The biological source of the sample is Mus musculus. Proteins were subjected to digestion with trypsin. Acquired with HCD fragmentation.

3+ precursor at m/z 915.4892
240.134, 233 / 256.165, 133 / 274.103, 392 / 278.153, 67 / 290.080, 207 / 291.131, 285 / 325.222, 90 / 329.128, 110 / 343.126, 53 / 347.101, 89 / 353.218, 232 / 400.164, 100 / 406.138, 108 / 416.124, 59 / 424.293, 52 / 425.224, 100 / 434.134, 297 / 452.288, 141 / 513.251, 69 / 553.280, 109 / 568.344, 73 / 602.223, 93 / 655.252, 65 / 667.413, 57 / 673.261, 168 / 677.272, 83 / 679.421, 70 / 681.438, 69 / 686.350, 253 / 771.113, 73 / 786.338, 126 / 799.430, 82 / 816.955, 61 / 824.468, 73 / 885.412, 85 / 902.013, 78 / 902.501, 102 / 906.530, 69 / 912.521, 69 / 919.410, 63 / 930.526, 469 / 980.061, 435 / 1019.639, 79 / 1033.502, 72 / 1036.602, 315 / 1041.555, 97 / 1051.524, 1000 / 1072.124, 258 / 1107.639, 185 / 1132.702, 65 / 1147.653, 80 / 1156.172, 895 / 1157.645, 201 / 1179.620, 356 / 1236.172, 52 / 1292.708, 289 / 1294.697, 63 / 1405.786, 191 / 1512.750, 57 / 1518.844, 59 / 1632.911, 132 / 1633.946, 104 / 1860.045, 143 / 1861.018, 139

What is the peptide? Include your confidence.
  SGEC(+57.02)PAALVGGINLLLKPNTSVQFMK (prob. 0.99)

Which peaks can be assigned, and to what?
1051.524,y9
1156.172,y22^2
930.526,y17^2
980.061,y18^2
274.103,b3
1179.620,y10
1036.602,y19^2
434.134,b4
1292.708,y11
1072.124,y20^2
240.134,int PAA
353.218,int PAAL
290.080,int EC(+57.02)
1405.786,y12
1107.639,y21^2
673.261,b7
1860.045,y17
452.288,int PAALV
256.165,int AAL
1632.911,y14
786.338,b8
329.128,int C(+57.02)PA
553.280,y4
406.138,a4
425.224,y3
400.164,int C(+57.02)PAA
602.223,b6
347.101,int GEC(+57.02)
885.412,b9
1147.653,y22-NH3^2
902.013,y16^2
1033.502,y9-H2O
278.153,y2
655.252,b7-H2O
816.955,y14^2
416.124,b4-H2O
1236.172,y23^2

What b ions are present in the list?
b3, b4, b6, b7, b8 and b9.

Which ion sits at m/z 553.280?
m/z 553.280: y4, the last 4 residues (QFMK), charge 1+.

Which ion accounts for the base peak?
m/z 1051.524 corresponds to y9, i.e. the last 9 residues (PNTSVQFMK), charge 1+.